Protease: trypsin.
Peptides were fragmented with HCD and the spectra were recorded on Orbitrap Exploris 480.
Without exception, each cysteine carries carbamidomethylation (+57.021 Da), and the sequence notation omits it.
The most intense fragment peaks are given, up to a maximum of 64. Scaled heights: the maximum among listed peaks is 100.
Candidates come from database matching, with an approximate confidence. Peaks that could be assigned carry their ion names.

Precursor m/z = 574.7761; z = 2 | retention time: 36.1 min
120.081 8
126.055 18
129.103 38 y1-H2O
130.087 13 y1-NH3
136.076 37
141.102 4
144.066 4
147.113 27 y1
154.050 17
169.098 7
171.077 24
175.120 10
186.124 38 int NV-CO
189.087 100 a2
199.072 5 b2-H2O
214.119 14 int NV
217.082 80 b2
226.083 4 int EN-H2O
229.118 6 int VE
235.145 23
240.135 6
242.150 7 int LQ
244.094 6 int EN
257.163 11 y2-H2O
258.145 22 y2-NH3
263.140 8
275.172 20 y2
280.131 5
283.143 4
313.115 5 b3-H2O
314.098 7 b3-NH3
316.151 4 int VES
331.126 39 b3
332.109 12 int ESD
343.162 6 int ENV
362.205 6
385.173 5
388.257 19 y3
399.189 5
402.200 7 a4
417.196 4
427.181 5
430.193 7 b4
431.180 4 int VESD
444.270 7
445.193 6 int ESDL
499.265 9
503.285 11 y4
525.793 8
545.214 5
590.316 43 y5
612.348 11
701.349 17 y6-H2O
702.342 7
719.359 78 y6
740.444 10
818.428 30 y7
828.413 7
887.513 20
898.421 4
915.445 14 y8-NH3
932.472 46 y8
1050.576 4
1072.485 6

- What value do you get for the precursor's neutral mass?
  Computed: 1147.538 Da. Method: (m/z − 1.00728) × 2.

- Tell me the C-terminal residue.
  Lysine, written K.

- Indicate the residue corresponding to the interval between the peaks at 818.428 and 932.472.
  The spacing of 114.044 matches asparagine (N), whose residue mass is 114.043.

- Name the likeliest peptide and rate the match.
  * SENVESDLQK (99%)
Likely also present: VYFKIHNTK/2 at m/z 575.33, with b2 263.140; y3 362.205; y4 499.265; y5 612.348; y6 740.444; y7 887.513; y8 1050.576